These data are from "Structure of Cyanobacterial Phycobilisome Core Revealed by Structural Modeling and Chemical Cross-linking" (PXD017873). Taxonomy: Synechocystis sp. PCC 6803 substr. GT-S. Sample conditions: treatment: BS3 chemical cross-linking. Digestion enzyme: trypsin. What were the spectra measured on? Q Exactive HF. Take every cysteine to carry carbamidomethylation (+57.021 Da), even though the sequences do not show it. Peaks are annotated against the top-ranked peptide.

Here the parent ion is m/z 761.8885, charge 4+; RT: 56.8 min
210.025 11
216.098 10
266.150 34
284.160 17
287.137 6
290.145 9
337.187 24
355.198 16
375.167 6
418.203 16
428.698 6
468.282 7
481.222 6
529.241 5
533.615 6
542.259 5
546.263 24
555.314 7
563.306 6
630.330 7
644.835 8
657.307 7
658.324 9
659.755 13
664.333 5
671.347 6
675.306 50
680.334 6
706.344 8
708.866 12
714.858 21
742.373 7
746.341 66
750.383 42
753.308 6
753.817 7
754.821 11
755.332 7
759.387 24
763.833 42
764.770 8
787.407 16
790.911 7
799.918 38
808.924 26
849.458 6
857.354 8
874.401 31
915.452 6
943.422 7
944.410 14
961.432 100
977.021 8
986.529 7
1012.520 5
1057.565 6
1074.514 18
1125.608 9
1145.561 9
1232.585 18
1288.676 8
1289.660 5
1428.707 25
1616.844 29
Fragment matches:
* 290.145 = y2
* 418.203 = y3
* 546.263 = y4
* 675.306 = y5
* 746.341 = y6
* 874.401 = y7
* 961.432 = y8
* 481.222 = y8^2+
* 1074.514 = y9
* 1145.561 = y10
* 1232.585 = y11
* 1428.707 = y13
* 714.858 = y13^2+
* 216.098 = b3
* 787.407 = b9
* 1012.520 = b11
* 1125.608 = b12
* 563.306 = b12^2+
* 1288.676 = b13
* 644.835 = b13^2+
* 708.866 = b14^2+
* 759.387 = b15^2+
* 1616.844 = b16
* 808.924 = b16^2+
* 529.241 = y4-NH3
* 428.698 = y7-H2O^2+
* 943.422 = y8-H2O
* 944.410 = y8-NH3
* 706.344 = y13-NH3^2+
* 542.259 = b7-H2O
* 750.383 = b15-H2O^2+
* 799.918 = b16-H2O^2+
* 977.021 = b20-H2O^2+
* 266.150 = internal-PVS-H2O
* 284.160 = internal-PVS
* 287.137 = internal-SQA
* 355.198 = internal-PVSA
* 468.282 = internal-PVSAI
* 555.314 = internal-PVSAIS
Candidates, best first:
1. ASGGSSLARPQLYQTVPVSAISQAEQQDR, probability 0.99
Chemical formula: C128H210N40O46; Precursor error: -2.4 ppm; Share of listed intensity explained: 77%; Bond coverage: 18 of 28; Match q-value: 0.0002; Protein: Phycobiliprotein ApcE (apcE, Q55544); Residues: 5-33; Species: Synechocystis sp.; Measured neutral mass: 3043.525 Da